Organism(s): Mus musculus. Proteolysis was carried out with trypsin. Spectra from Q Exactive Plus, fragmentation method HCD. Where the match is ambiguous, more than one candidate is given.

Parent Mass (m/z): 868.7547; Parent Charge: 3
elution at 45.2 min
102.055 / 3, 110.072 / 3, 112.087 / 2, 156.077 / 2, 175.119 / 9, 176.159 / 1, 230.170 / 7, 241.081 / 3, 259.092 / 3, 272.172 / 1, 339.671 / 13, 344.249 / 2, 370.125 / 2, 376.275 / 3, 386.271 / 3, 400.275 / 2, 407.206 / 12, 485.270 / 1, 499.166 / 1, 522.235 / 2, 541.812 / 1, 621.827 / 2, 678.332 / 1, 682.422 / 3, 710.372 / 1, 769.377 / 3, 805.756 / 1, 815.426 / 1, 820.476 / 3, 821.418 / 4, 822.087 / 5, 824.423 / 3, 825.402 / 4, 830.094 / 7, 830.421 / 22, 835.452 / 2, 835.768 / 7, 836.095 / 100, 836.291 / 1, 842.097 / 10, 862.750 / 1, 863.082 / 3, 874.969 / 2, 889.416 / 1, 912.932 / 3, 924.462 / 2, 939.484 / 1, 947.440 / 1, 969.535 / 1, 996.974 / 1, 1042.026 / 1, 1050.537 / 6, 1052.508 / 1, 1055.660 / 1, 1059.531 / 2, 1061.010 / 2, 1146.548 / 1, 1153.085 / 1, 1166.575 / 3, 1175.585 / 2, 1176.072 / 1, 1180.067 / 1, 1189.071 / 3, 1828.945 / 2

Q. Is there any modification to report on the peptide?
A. Yes, it carries a TMT 6/10/11-plex tag on the N-terminus, phosphorylation on S4 and carbamidomethylation on C9.

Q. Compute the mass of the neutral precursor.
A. Evaluating 3 × (m/z − 1.00728) gives 2603.242 Da.

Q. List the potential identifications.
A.
- (+229.16)-RQVS(+79.97)ASELC(+57.02)TSGILDRDTMR - 90%
- (+229.16)-RQVSAS(+79.97)ELC(+57.02)TSGILDRDTMR - 10%
The site of the modification is ambiguous.

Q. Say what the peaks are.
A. 102.055 [immonium E] | 112.087 [immonium R-NH3] | 175.119 [y1] | 230.170 [intact tag] | 339.671 [y5(2+)] | 386.271 [b1] | 407.206 [y3] | 485.270 [b7-H3PO4(2+)] | 522.235 [y4] | 541.812 [b8-H3PO4(2+)] | 621.827 [b9-H3PO4(2+)] | 678.332 [y5] | 682.422 [b4-H3PO4] | 769.377 [y13(2+)] | 836.095 [prec-H3PO4(3+)] | 862.750 [prec-H2O(3+)] | 863.082 [prec-NH3(3+)] | 889.416 [y7-NH3] | 912.932 [y16(2+)] | 947.440 [y17-H3PO4(2+)] | 969.535 [b7-H3PO4] | 996.974 [y18-H3PO4(2+)] | 1050.537 [b17-H3PO4(2+)] | 1059.531 [y9-NH3] | 1061.010 [y19-H3PO4(2+)] | 1146.548 [y10-NH3] | 1166.575 [b19-H3PO4(2+)] | 1828.945 [b15-H3PO4]